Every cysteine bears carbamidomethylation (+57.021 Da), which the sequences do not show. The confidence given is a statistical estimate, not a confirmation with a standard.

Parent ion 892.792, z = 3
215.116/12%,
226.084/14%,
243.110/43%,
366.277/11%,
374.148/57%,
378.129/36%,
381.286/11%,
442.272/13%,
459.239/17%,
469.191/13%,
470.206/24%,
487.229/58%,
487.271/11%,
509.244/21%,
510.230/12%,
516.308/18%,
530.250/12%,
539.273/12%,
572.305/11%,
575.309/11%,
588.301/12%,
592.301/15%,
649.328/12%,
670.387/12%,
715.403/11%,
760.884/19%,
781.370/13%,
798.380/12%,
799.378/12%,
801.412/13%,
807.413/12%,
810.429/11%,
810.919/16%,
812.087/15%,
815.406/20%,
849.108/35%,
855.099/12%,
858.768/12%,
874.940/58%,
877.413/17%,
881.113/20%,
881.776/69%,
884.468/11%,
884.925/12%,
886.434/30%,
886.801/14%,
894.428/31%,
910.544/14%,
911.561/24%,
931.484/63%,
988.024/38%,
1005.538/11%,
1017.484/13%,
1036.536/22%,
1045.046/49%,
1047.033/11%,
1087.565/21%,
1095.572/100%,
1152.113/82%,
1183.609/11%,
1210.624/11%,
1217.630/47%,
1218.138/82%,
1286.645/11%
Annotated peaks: 516.31: y(4), 487.27: y(8) 2+, 760.88: y(13) 2+, 810.43: y(14) 2+ +V, 874.94: y(15) 2+ +E, 931.48: y(16) 2+ +L, 988.02: y(17) 2+ +L, 1045.05: y(18) 2+ +N, 1095.57: y(19) 2+ +T, 1152.11: y(20) 2+ +L, 1217.63: y(21) 2+ +M, 812.09: y(21) 3+, 243.11: b(2) +NQ, 374.15: b(3) +M, 487.23: b(4) +L, 815.41: b(7) +TNL, 801.41: y(14)-H2O 2+, 1036.54: y(18)-NH3 2+, 226.08: b(2)-NH3, 470.21: b(4)-NH3, 798.38: b(7)-NH3, 215.12: a(2), 459.24: a(4), 1218.14: y(21) 2+ iso1
Sequence: NQMLTNLLEVMSSELTNNKDLIR
Match confidence: confident, 99%
Elemental formula: C112H194N32O39S2; Calculated monoisotopic mass: 2675.3622 Da; Intensity explained: 57%; Observed mass: 2675.354 Da; Order taken from the database: N1-Q2, M11-L15, T16-K19, D20-R23

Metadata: Sample from Flavobacterium sp. F52. Sample details: strain: DSM2064 (UW101); material: whole cells; medium: minimal A medium with glucose. The protease here was trypsin. Measured on Orbitrap Fusion.